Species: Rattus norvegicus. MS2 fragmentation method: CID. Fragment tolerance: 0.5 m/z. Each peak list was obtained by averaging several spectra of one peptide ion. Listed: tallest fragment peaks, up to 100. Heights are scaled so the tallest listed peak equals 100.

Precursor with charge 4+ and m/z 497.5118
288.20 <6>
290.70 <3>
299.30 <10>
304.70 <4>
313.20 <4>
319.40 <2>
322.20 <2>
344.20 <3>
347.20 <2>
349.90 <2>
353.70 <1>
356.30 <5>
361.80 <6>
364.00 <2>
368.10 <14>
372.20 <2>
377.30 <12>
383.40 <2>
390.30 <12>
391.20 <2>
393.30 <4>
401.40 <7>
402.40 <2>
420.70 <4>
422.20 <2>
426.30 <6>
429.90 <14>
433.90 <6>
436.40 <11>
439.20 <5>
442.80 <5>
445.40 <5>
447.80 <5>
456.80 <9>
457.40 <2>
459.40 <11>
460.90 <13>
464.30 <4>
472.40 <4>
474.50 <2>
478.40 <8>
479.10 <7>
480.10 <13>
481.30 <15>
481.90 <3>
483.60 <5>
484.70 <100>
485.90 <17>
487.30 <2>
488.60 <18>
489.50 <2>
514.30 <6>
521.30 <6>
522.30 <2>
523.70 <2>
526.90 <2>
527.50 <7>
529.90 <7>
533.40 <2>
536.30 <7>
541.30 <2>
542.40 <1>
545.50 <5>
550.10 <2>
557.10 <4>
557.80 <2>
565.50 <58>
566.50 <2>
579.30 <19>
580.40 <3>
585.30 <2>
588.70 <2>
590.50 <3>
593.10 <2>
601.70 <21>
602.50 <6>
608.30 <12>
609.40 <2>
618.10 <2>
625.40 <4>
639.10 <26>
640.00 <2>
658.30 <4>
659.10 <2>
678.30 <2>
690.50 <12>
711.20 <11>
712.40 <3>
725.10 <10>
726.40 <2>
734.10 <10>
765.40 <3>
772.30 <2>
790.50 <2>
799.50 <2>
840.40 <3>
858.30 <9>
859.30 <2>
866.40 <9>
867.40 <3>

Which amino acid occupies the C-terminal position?
Lysine, written K.

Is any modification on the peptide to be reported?
Nope.

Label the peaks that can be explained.
y4 at 390.30; y5 +M at 521.30; y6 +S at 608.30; y7 +C at 711.20; y8 +F at 858.30; y8^2+ at 429.90; y16^2+ at 866.40; b5^2+ at 299.30; b8^2+ +LHN at 481.30; b10^2+ +PA at 565.50; b12^2+ +FC at 690.50; b12^3+ at 460.90; b13^2+ +S at 734.10; b5-H2O at 579.30; b13-H2O^2+ at 725.10; b11^2+ or y12^2+ at 639.10; y4 iso1 at 391.20; y5 iso1 at 522.30; y6 iso1 at 609.40; y8 iso1 at 859.30

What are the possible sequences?
VRVELLHNPAFCSMATAK - 0.99

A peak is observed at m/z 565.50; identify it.
m/z 565.50: b10^2+, the first 10 residues (VRVELLHNPA), charge 2+.

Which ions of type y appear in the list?
y4, y5, y6, y7, y8 and y16.

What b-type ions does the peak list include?
b5, b8, b10, b12 and b13.

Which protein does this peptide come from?
Complement C3 (C3, P01026), residues 862 to 879.